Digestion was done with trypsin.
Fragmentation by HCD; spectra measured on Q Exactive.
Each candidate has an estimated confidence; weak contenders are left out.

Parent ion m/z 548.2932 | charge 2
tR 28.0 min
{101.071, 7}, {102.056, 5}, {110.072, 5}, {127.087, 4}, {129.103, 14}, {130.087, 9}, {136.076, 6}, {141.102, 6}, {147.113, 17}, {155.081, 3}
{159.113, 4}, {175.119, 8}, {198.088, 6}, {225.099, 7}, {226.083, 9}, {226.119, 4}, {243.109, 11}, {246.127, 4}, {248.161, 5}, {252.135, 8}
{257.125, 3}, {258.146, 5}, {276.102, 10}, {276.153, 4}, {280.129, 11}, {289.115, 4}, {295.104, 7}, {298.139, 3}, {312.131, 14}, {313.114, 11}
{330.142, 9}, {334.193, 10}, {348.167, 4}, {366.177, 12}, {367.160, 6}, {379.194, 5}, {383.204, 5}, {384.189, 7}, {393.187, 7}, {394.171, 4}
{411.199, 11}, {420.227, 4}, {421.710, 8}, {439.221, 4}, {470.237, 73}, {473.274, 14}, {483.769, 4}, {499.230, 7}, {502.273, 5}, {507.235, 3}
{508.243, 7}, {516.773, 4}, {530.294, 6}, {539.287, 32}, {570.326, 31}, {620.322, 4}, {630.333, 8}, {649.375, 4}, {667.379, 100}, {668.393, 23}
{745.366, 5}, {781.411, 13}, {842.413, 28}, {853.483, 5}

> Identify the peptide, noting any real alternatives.
1. QNSVPPPQTK: secure

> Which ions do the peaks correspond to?
667.38 (y6); 539.29 (p-H2O++); 570.33 (y5); 147.11 (y1); 312.13 (b3-H2O); 129.10 (y1-H2O); 473.27 (y4); 411.20 (b4-H2O); 243.11 (b2); 313.11 (b3-NH3); 334.19 (y6++); 330.14 (b3); 130.09 (y1-NH3); 226.08 (b2-NH3); 225.10 (b2-H2O); 101.07 (a1); 248.16 (y2); 853.48 (y8); 420.23 (int(PPPQ)); 226.12 (int(PQ))

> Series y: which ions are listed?
y1, y2, y4, y5, y6 and y8.

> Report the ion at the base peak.
Ion: y6. m/z: 667.379. Corresponds to the last 6 residues (PPPQTK), charge 1+.

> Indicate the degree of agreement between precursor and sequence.
The calculated value is m/z 548.2933, and the resulting error is -0.2 ppm.